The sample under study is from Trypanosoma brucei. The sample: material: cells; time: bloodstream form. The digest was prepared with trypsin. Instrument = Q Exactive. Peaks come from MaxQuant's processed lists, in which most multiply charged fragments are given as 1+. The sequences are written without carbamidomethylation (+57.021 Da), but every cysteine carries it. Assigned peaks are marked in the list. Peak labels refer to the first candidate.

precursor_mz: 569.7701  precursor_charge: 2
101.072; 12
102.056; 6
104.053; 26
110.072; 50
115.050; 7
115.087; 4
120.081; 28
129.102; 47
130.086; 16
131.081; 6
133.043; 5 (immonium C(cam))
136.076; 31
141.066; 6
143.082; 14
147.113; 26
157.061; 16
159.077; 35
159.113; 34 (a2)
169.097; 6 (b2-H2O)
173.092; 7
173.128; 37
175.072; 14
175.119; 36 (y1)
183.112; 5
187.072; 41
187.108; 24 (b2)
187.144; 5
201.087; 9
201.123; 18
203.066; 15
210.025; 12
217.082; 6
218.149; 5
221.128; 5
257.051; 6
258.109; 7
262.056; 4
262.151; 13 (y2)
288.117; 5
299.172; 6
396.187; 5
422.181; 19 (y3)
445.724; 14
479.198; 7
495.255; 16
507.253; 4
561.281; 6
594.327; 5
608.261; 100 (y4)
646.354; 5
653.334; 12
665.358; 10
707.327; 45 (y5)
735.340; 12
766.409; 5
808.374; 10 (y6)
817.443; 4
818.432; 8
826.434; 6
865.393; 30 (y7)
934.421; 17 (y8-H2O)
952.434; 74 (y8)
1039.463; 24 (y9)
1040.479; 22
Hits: {"VSSGTVWCSR": 0.99}
PTMs: only the fixed ones | Precursor mass error: +1.7 ppm | Bonds covered: 9 of 9 | Protein's organism: Trypanosoma brucei | Neutral mass: 1137.526 Da